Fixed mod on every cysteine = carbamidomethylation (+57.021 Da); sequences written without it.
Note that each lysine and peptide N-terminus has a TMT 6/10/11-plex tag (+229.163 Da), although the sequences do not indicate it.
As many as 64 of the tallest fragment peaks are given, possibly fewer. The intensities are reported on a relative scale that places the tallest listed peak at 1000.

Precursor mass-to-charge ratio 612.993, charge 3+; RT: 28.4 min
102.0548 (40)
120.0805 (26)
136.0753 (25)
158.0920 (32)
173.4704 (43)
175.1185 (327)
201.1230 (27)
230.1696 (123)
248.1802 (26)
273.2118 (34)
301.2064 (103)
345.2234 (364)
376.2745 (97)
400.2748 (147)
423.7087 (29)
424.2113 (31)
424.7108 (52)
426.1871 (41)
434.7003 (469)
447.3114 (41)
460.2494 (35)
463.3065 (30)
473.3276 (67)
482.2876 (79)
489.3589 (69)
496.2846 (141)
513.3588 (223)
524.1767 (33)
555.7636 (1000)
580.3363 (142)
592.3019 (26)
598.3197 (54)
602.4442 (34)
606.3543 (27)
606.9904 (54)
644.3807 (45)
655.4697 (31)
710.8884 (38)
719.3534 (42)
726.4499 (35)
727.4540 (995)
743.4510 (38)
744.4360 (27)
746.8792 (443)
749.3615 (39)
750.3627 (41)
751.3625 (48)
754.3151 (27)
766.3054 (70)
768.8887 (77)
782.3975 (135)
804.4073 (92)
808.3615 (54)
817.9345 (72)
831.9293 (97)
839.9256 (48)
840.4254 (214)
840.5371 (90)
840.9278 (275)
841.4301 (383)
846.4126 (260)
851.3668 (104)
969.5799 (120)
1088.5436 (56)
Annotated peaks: 175.1185 y1 | 345.2234 y3 | 460.2494 y4 | 749.3615 y7 | 846.4126 y8 | 423.7087 y8++ | 555.7636 y10++ | 719.3534 y13++ | 768.8887 y14++ | 301.2064 b1 | 400.2748 b2 | 513.3588 b3 | 727.4540 b5 | 840.5371 b6 | 158.0920 y1-NH3 | 273.2118 a1 | 606.9904 prec-H2O+++ | 230.1696 tag ion
Interpretation: AVLVDLEPGTMDAVR with a sodium ion in place of a proton (+21.982 Da); the site is not settled
Reliability: 90%
Runners-up: none
Organism: Chaetomium thermophilum

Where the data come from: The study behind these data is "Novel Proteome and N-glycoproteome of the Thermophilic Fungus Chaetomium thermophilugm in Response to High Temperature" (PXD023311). The sample comes from Thermochaetoides thermophila. Experimental condition: strain: CGMCC 3.17990; material: mycelium; medium: CCM medium; time: 3 days growth; temperature: 30, 50 and 55 °C mixed in one TMT set; fraction: 13. Proteolytic enzyme: trypsin. Spectra were recorded on Q Exactive Plus using HCD fragmentation.